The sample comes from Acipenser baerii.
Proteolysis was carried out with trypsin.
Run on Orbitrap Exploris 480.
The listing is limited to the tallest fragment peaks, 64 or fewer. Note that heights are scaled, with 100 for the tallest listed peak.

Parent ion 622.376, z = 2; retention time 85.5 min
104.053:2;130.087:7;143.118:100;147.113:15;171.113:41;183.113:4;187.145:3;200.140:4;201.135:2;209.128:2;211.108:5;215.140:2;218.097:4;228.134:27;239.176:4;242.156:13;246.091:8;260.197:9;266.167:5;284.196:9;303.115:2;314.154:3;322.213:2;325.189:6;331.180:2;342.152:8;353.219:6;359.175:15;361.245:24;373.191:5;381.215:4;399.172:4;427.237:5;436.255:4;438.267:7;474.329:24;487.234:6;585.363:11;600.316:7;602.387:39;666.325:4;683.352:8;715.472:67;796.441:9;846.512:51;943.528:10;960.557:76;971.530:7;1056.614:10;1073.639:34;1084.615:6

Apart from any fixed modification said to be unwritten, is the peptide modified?
No, nothing to report.

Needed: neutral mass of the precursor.
By the relation M = (m/z − 1.00728) × 2, M is 1242.737 Da.

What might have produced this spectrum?
GILNMLQLTIK
Certainty: near certain

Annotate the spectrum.
Imm-M = 104.053, y1-NH3+ = 130.087, a2+ = 143.118, y1+ = 147.113, b2+ = 171.113, internal-LT-CO = 187.145, internal-LN-CO = 200.140, internal-LT = 215.140, internal-NM-CO = 218.097, internal-LN = 228.134, internal-NM = 246.091, y2+ = 260.197, b3+ = 284.196, internal-LNM = 359.175, y3+ = 361.245, internal-MLQ = 373.191, b4-NH3+ = 381.215, y4+ = 474.329, internal-NMLQ = 487.234, y5-NH3+ = 585.363, y5+ = 602.387, y6+ = 715.472, y7+ = 846.512, y8-NH3+ = 943.528, y8+ = 960.557, y9-NH3+ = 1056.614, y9+ = 1073.639